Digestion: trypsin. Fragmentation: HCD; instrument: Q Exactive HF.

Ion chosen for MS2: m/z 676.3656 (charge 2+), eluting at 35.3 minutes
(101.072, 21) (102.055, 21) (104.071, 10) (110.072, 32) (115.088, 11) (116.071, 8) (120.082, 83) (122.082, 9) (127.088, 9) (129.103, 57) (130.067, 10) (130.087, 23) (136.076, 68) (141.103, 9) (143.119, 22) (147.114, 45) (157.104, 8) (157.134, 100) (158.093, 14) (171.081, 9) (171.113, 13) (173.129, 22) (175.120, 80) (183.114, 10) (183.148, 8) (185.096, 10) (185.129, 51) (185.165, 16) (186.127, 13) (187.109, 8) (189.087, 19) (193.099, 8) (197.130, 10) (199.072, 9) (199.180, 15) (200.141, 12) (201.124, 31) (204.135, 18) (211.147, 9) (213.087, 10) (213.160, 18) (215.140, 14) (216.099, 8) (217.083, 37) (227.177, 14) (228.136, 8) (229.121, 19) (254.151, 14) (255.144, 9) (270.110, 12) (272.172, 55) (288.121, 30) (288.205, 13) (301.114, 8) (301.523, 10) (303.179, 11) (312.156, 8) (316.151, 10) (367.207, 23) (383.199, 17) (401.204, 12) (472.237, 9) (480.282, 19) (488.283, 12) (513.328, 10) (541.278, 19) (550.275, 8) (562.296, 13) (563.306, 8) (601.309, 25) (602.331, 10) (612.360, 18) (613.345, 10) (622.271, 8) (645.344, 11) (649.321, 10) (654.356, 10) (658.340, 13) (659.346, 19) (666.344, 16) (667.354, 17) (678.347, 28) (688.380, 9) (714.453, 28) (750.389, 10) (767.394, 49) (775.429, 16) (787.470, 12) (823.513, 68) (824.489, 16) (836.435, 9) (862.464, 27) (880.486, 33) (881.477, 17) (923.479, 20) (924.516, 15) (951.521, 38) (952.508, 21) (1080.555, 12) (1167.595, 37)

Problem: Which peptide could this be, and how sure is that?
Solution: ALSEALTE[Carbamidomethyl]LGYK, probability 0.90

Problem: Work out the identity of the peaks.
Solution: 102.055 imm E, 129.103 y1-H2O+, 130.087 y1-NH3+, 136.076 imm Y, 147.114 y1+, 157.134 a2+, 185.129 b2+, 254.151 b3-H2O+, 270.110 internal SEA-H2O, 288.121 internal SEA, 383.199 b4-H2O+, 401.204 b4+, 472.237 b5+, 480.282 y4+, 649.321 y5-NH3+, 666.344 y5+, 667.354 precursor-H2O++, 767.394 y6+, 862.464 y7-H2O+, 880.486 y7+, 951.521 y8+, 1080.555 y9+, 1167.595 y10+

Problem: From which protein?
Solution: Serine hydroxymethyltransferase, cytosolic (SHMT1, P34896), residues 337 to 348.

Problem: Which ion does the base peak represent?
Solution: mz=157.134; ion=a2+; description=the first 2 residues (AL), charge 1+, minus CO

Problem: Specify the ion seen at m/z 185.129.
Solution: Ion: b2+. m/z: 185.129. Corresponds to the first 2 residues (AL), charge 1+.